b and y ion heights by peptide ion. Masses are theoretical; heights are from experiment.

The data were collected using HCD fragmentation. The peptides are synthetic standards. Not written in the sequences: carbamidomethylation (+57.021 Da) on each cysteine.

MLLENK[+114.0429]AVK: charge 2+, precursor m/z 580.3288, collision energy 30
<peak mz="147.11" i="150"/> [y1+],<peak mz="245.13" i="460"/> [b2+],
<peak mz="246.18" i="50"/> [y2+],<peak mz="317.22" i="40"/> [y3+],
<peak mz="358.22" i="80"/> [b3+],<peak mz="458.27" i="150"/> [y7++],
<peak mz="487.26" i="20"/> [b4+],<peak mz="514.81" i="100"/> [y8++],
<peak mz="559.36" i="50"/> [y4+],<peak mz="673.40" i="230"/> [y5+],
<peak mz="802.44" i="509"/> [y6+],<peak mz="914.48" i="30"/> [b7+],
<peak mz="915.53" i="999"/> [y7+],<peak mz="1013.54" i="40"/> [b8+],
<peak mz="1028.61" i="170"/> [y8+]

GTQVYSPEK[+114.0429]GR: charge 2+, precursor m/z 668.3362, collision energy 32
<peak mz="159.08" i="30"/> [b2+],<peak mz="175.12" i="40"/> [y1+],
<peak mz="232.14" i="30"/> [y2+],<peak mz="287.14" i="230"/> [b3+],
<peak mz="350.69" i="40"/> [y5++],<peak mz="386.20" i="110"/> [b4+],
<peak mz="474.28" i="60"/> [y3+],<peak mz="549.27" i="20"/> [b5+],
<peak mz="603.32" i="20"/> [y4+],<peak mz="700.37" i="480"/> [y5+],
<peak mz="787.41" i="609"/> [y6+],<peak mz="950.47" i="999"/> [y7+],
<peak mz="1049.54" i="350"/> [y8+],<peak mz="1177.60" i="20"/> [y9+]

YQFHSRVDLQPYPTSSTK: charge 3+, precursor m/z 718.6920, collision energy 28
<peak mz="147.11" i="59"/> [y1+],<peak mz="292.13" i="382"/> [b2+],
<peak mz="422.22" i="59"/> [y4+],<peak mz="439.20" i="59"/> [b3+],
<peak mz="440.72" i="176"/> [y8++],<peak mz="517.25" i="264"/> [b8++],
<peak mz="573.79" i="147"/> [b9++],<peak mz="576.26" i="88"/> [b4+],
<peak mz="620.33" i="529"/> [y6+],<peak mz="637.82" i="999"/> [b10++],
<peak mz="686.34" i="147"/> [b11++],<peak mz="767.88" i="118"/> [b12++],
<peak mz="783.39" i="88"/> [y7+],<peak mz="789.91" i="235"/> [y14++],
<peak mz="858.44" i="294"/> [y15++],<peak mz="880.44" i="999"/> [y8+],
<peak mz="931.97" i="735"/> [y16++],<peak mz="1033.48" i="59"/> [b8+],
<peak mz="1121.58" i="59"/> [y10+],<peak mz="1146.57" i="118"/> [b9+],
<peak mz="1274.63" i="176"/> [b10+]